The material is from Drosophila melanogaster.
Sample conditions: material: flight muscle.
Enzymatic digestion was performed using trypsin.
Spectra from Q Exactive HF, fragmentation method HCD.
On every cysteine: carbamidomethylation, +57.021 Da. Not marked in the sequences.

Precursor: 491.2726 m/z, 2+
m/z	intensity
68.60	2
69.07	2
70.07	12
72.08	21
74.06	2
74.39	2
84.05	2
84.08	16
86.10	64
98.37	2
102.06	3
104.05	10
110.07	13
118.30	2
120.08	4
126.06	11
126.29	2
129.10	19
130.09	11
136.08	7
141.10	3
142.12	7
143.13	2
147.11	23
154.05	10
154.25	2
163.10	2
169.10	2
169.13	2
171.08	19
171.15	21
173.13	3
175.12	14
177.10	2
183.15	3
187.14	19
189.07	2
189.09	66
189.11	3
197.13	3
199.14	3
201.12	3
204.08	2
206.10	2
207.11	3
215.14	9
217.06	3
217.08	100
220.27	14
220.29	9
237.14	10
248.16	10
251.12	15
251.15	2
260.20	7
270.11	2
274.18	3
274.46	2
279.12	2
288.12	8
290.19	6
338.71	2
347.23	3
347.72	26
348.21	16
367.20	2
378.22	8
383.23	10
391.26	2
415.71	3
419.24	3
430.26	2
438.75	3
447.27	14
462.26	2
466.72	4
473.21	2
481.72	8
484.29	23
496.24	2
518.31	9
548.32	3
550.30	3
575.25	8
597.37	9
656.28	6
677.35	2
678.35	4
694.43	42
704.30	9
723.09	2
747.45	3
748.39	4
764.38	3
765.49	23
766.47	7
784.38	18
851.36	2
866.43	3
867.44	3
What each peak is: 147.11 y1 +K | 248.16 y2 +T | 347.23 y3 +V | 484.29 y4 +H | 597.37 y5 +L | 694.43 y6 +P | 347.72 y6²⁺ | 383.23 y7²⁺ +A | 217.08 b2 +SE | 288.12 b3 +A | 129.10 y1-H2O | 130.09 y1-NH3 | 290.19 y5-H2O²⁺ | 338.71 y6-H2O²⁺ | 747.45 y7-H2O | 438.75 y8-H2O²⁺ | 270.11 b3-H2O | 189.09 a2 | 141.10 internal-AP-CO | 169.10 internal-AP | 173.13 internal-VT-CO | 201.12 internal-VT | 237.14 internal-HV | 251.15 internal-LH | 447.27 internal-PLHV | 548.32 internal-PLHVT | 70.07 P immonium | 72.08 V immonium | 74.06 T immonium | 84.05 E-H2O immonium | 84.08 K-NH3 immonium | 86.10 L/I immonium | 102.06 E immonium | 110.07 H immonium
Possible peptides:
  SEAPLHVTK - 99%
Modifications: none
Calculated monoisotopic mass: 980.5291 Da
Mass error: +1.6 ppm
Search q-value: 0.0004
Observed mass: 980.531 Da
Order not fixed by the main ion series: S1-E2